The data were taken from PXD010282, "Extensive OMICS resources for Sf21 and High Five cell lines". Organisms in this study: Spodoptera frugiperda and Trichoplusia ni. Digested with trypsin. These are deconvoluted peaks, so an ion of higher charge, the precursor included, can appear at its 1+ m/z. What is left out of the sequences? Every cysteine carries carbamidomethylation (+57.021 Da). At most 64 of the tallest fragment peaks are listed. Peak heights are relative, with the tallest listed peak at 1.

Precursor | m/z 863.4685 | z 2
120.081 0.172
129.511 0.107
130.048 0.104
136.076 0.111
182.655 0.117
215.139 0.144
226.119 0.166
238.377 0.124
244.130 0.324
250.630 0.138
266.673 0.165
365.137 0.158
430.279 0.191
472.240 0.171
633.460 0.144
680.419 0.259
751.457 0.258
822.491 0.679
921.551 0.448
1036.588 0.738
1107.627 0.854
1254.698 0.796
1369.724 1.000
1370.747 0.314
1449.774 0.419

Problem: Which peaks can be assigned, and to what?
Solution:
y_4 430.279
y_6 +HL 680.419
y_7 +A 751.457
y_8 +A 822.491
y_10 +DV 1036.588
y_11 +A 1107.627
y_12 +F 1254.698
y_13 +D 1369.724
b_3 +AAT 244.130
b_5 +LD 472.240
b_3-H2O 226.119
internal TL 215.139
imm F 120.081

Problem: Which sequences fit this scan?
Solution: AATLDFADVAAHLAALR
Conf.: near certain

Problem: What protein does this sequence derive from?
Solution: Formin-like protein 6 isoform X1 (LOC113497128, A0A7E5VVG4, Trichoplusia ni), residues 1279 to 1295.

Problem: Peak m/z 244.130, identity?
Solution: Peak m/z 244.130 -> b_3: the first 3 residues (AAT), charge 1+.

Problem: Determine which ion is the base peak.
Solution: Ion y_13 is the peak at m/z 1369.724: the last 13 residues (DFADVAAHLAALR), charge 1+.